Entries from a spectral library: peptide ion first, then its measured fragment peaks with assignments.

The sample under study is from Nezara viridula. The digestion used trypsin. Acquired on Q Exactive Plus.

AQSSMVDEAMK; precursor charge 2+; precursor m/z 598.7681
84.0446 5 Imm-E-H2O
84.0812 10 Imm-K-NH3
86.0969 15
89.0714 59
101.0707 5 Imm-Q
104.0528 7 Imm-M
110.0713 10
120.0807 5
129.1022 21 y1-H2O
130.0859 5 y1-NH3
133.0424 5
136.0754 6
147.1125 20 y1
155.0809 5
166.0498 14
167.0918 8
171.1120 6
172.1071 6 a2
175.1184 6
178.0608 7
183.0763 57 b2-NH3
187.1435 10
195.0875 26
199.1069 6
200.1028 72 b2
200.1217 2
211.1433 4
217.1333 2
244.1654 11
245.1275 5
252.0973 5
278.1529 9 y2
287.1350 13 b3
288.0994 3 internal SSM-H2O
291.7015 3
306.1114 3 internal SSM
316.1119 5 internal DEA
339.2379 6
341.1451 3
344.1948 5
349.1903 15 y3
353.2165 7
452.2848 8
478.2334 15 y4
538.2765 5
554.2444 10 y10-H2O(2+)
580.3782 2
582.2558 4
582.3967 18
593.2590 21 y5
631.2315 5
692.3292 22 y6
698.3056 3
702.2663 3
720.2794 8
780.4896 7
823.3704 14 y7
910.3997 29 y8
927.3616 3
979.4059 6
982.5198 6
997.4315 100 y9
999.4193 9
1108.4548 9 y10-NH3
Estimated confidence: very high

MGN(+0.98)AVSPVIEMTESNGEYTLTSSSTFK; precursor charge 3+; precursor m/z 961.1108
244.0932 5 internal GN(+0.98)A
272.1754 19
284.1603 7 internal VSP
294.1814 9 y2
300.1700 6
374.1451 6
375.1323 24 b4
387.0624 9
395.2280 6 y3
397.2450 8 internal SPVI
401.2877 26
439.2583 9
446.2048 10 a5
474.2015 30 b5
482.2610 21 y4
488.2856 6
526.2859 10
543.2189 8 b6-H2O
561.2341 20 b6
569.2902 29 y5
653.3220 7
656.3231 51 y6
740.3692 8
743.4437 11
744.4464 95
757.3680 100
870.4510 82
893.9019 8
902.3855 7
908.3812 9
916.4995 11
921.3955 7
921.8755 9
929.8975 10
930.4033 30
938.4108 7
938.9100 29
939.4017 42
939.9172 41
943.4965 8
944.4854 8
952.4187 36
971.5089 78 y9
999.4798 30 b10
1134.5657 75 y10
1263.5969 17 y11
1264.6156 23
1286.5930 8
1292.0726 8
1320.6293 24 y12
1360.6050 9 b13
1434.6827 23 y13
1504.6702 10 y14-NH3
1521.7062 19 y14
1522.7019 21 y14+i
1652.7480 7
Estimated confidence: high

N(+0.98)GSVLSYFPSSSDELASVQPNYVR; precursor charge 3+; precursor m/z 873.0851
186.0755 2
242.0764 12 b3-H2O
245.0758 3 internal DE
260.0863 4 b3
274.1869 7 y2
313.1501 4
315.1664 2 internal SVQ
318.1431 3
341.1447 12 b4-H2O
347.1689 2
359.1519 4 b4
375.1654 2 internal PNY
379.6996 4
387.2060 2
444.2407 6 a5
454.2295 4 b5-H2O
472.2379 9 b5
474.1801 11 internal PSSSD
541.2631 3 b6-H2O
562.2469 2
573.2299 9
591.2371 3
603.2250 19 internal PSSSDE
621.2534 4
631.3184 3 y5-NH3
648.3441 100 y5
704.3246 11 b7-H2O
716.3095 11
722.3342 9 b7
725.4644 15
750.2983 3
751.3910 21
751.8848 24
758.3940 3
759.3723 10 y6-NH3
776.4026 64 y6
779.8843 3
780.3876 4
787.3465 10
840.4910 3
851.3893 14 b8-H2O
856.3629 3
863.3793 3
866.4213 3
869.4052 17 b8
874.9160 4 y16(2+)
875.4752 26 y7
934.3988 2
937.4201 2
948.4603 4 y17(2+)
962.5027 52 y8
1016.5168 3 y9-NH3
1026.5604 3
1033.5409 41 y9
1058.5729 22
1083.5775 9
1101.5098 3
1146.6119 8 y10
1184.6282 14
1227.5867 3
1258.6816 3
1359.7162 3
1471.6172 13 b14
1651.7653 3
Estimated confidence: very high

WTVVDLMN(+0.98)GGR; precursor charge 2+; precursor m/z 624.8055
89.0599 18
102.0547 9
120.0807 64
129.1022 31
130.0650 40
132.0806 14
133.0852 20
136.0760 11
159.0917 93 Imm-W
170.0607 11
173.1281 13
175.1179 11 y1
177.1106 12
242.1286 14
253.0964 11
260.1395 20 a2
263.1375 15
270.1230 76 b2-H2O
271.1071 18
288.1331 31 b2
289.1614 79 y3
369.1912 55 b3-H2O
404.1870 52 y4
535.2289 38 y5
648.3102 41 y6
763.3394 81 y7
862.4166 83 y8
961.4743 100 y9
1062.5067 40 y10
Estimated confidence: very high